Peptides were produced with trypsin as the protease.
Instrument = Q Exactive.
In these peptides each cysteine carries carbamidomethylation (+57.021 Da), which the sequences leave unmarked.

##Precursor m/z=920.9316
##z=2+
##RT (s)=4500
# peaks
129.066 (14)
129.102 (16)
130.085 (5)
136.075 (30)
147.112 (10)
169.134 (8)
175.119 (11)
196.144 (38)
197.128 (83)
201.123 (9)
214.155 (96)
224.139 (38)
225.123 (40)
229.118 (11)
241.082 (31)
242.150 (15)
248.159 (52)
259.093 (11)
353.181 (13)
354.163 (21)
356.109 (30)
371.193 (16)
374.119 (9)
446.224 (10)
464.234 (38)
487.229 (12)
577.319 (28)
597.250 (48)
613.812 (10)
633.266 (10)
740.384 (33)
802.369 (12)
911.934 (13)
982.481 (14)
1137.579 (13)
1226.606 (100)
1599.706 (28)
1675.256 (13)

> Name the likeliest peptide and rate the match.
QIEEDPFNQYLTDTK, 0.99

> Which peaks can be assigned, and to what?
129.102 is y1-H2O | 130.085 is y1-NH3 | 136.075 is immonium Y | 147.112 is y1 | 214.155 is a2 | 224.139 is b2-H2O | 225.123 is b2-NH3 | 241.082 is internal-EE-H2O | 242.150 is b2 | 248.159 is y2 | 259.093 is internal-EE | 353.181 is b3-H2O | 354.163 is b3-NH3 | 356.109 is internal-EED-H2O | 371.193 is b3 | 374.119 is internal-EED | 446.224 is y4-H2O | 464.234 is y4 | 487.229 is internal-PFNQ | 577.319 is y5 | 597.250 is b5-H2O | 613.812 is y10²⁺ | 740.384 is y6 | 911.934 is prec-H2O²⁺ | 982.481 is y8 | 1226.606 is y10 | 1599.706 is y13

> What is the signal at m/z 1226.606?
mz=1226.606; ion=y10; description=the last 10 residues (PFNQYLTDTK), charge 1+

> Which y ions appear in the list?
y1, y2, y4, y5, y6, y8, y10 and y13.

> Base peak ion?
The ion y10 accounts for m/z 1226.606: the last 10 residues (PFNQYLTDTK), charge 1+.